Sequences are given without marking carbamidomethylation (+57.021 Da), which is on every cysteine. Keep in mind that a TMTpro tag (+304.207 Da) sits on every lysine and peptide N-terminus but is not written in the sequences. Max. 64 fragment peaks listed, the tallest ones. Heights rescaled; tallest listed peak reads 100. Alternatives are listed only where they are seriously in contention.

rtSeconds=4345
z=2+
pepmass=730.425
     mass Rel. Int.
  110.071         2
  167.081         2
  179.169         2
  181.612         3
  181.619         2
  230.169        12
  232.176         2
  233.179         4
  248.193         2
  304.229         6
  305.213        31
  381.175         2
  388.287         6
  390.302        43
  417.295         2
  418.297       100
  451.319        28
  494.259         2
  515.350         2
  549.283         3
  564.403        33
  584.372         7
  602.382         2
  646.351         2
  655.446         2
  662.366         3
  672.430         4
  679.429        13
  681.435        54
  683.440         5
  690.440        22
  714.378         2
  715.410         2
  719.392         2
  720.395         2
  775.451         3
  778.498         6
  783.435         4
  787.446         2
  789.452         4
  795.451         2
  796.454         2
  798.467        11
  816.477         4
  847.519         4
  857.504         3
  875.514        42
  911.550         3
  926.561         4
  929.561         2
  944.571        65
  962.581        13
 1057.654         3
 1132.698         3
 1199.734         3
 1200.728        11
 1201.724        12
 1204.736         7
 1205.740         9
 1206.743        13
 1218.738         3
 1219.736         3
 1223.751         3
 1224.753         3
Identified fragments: 451.319 y1 +K, 564.403 y2 +L, 679.429 y3 +D, 778.498 y4 +V, 418.297 b1 +L, 515.350 b2 +P, 847.519 y5-H3PO4, 944.571 y6-H3PO4, 584.372 b3-H3PO4, 683.440 b4-H3PO4, 798.467 b5-H3PO4, 911.550 b6-H3PO4, 390.302 a1, 681.435 prec-H3PO4(2+), 305.213 whole tag
Suggested sequence: LPS[+79.9663]VDLK (very high, 99%)
Modifications: phosphorylation on S3
Elemental formula: C51[13C]14H113N10[15N]4O20P
Calculated monoisotopic mass: 1458.8344 Da
Intensity explained: 62%
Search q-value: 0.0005
Organism: Homo sapiens
Precursor neutral mass: 1458.835 Da
Residues whose order the peaks leave open: none

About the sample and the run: The sample originates from Homo sapiens. Sample details: strain: RPE1; material: cells; tmt mix: wild type and Cdh1 mutant, barasertib and untreated. Proteolytic enzyme: trypsin. Instrument: Orbitrap Eclipse (fragmentation by HCD).